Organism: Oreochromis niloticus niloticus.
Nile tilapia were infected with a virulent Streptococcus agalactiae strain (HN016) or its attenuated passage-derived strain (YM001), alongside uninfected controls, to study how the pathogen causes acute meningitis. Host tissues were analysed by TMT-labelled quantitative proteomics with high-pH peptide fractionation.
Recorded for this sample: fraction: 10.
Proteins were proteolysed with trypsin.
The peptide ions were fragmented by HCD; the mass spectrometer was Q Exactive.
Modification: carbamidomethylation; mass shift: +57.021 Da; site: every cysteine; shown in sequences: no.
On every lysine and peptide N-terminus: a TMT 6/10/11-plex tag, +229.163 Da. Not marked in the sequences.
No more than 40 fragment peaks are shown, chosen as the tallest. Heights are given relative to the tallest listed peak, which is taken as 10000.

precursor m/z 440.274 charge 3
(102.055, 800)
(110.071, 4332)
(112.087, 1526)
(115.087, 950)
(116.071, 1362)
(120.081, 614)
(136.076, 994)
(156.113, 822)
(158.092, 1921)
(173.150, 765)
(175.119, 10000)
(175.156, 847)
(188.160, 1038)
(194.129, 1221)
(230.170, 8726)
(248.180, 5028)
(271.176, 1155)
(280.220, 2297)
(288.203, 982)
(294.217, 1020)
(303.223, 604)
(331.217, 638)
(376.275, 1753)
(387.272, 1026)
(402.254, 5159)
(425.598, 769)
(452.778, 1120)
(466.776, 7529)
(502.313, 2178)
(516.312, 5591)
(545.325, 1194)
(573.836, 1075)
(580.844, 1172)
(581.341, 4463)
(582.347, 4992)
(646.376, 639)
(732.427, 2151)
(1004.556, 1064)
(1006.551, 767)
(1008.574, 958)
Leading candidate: TKDEVIR (0.99)
Calculated mass: 1317.8022 Da; Intensity explained: 50%; From protein: Collagen type VI alpha 3 chain (COL6A3, A0A669BIT2); Residues: 910-916; Organism: Oreochromis niloticus
Peak annotations: 102.055 [imm E], 112.087 [imm R-NH3], 158.092 [y_1-NH3], 175.119 [y_1], 230.170 [tag ion], 271.176 [y_2-NH3], 288.203 [y_2], 303.223 [a_1], 331.217 [b_1], 387.272 [y_3], 402.254 [b_3^2], 466.776 [b_4^2], 516.312 [y_4]